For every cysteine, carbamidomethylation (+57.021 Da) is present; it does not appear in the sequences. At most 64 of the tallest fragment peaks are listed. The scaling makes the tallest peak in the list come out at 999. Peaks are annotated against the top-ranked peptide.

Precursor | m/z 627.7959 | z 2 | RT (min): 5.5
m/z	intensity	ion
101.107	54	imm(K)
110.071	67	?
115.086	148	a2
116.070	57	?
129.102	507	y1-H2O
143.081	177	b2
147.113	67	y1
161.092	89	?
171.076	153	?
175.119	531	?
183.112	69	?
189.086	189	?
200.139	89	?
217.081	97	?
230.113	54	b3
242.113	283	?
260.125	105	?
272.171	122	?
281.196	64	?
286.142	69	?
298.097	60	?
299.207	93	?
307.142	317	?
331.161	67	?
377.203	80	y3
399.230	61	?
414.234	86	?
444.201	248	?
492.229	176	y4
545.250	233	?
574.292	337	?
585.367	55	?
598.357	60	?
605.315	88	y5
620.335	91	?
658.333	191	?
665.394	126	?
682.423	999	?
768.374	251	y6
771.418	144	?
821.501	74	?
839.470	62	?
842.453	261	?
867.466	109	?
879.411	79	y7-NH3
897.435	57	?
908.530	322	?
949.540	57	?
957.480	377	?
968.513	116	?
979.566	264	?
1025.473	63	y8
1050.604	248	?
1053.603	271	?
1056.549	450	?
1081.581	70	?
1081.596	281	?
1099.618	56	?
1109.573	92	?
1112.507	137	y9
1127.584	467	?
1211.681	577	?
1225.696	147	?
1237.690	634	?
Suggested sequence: AASEQYIDTEK
How sure: 90%
Alternatives: n/a
PTMs: none | Elemental formula: C53H83N13O22 | Monoisotopic mass: 1253.5776 Da | Error: -0.3 ppm | Bond coverage: 7 of 10 | Precursor neutral mass: 1253.577 Da | Order taken from the database: E4-Q5, T9-E10
Apparently also in the isolation window: KAVDALLTHCK (2+, m/z 628.34): 200.139 b2, 299.207 b3, 307.142 y2, 414.234 b4, 444.201 y3, 545.250 y4, 598.357 b6, 658.333 y5, 771.418 y6, 842.453 y7, 949.540 b9, 957.480 y8, 1056.549 y9, 1109.573 b10, 1127.584 y10

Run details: Cleaved with trypsin. Measurements were performed with Orbitrap Fusion Lumos as the instrument.